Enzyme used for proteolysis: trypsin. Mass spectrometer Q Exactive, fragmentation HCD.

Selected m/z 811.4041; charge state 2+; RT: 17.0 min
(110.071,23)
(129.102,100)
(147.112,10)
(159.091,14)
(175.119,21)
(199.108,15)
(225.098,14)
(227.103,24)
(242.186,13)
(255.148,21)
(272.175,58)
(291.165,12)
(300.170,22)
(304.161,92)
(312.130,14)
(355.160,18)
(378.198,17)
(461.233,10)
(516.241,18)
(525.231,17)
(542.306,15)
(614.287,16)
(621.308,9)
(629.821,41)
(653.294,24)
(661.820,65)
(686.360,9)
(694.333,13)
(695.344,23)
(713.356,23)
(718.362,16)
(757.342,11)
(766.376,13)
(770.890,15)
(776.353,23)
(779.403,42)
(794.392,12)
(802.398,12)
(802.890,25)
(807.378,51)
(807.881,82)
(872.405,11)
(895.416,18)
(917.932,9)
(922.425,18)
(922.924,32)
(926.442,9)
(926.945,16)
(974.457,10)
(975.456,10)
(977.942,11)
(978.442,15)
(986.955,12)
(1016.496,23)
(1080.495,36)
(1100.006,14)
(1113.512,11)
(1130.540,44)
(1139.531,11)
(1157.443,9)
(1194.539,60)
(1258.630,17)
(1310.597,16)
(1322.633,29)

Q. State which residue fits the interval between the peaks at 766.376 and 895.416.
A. That is a gap of 129.040, so it matches glutamate (E) (residue mass 129.043).

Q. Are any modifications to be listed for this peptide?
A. Reportable modification: yes; oxidation on M10.

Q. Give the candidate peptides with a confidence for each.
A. WLKNGQEIQM(ox)SGSK, probability 0.99

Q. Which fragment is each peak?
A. y1-H2O (129.102) | y12++ (661.820) | y11 (1194.539) | a2 (272.175) | y11-CH4SO (1130.540) | parent-CH4SO++ (779.403) | y12-CH4SO++ (629.821) | y10 (1080.495) | y12 (1322.633) | parent-NH3++ (802.890) | y6 (653.294) | y10-CH4SO (1016.496) | b2 (300.170) | y8 (895.416) | y4 (378.198) | y5 (525.231) | y12-CH4SO (1258.630) | y13++ (718.362) | b10-NH3++ (614.287) | b4 (542.306) | imm. W (159.091) | y7 (766.376) | y3 (291.165) | parent-H2O++ (802.398) | y1 (147.112) | y5-CH4SO (461.233) | y13-CH4SO++ (686.360)

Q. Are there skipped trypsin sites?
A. 1 missed: after K3.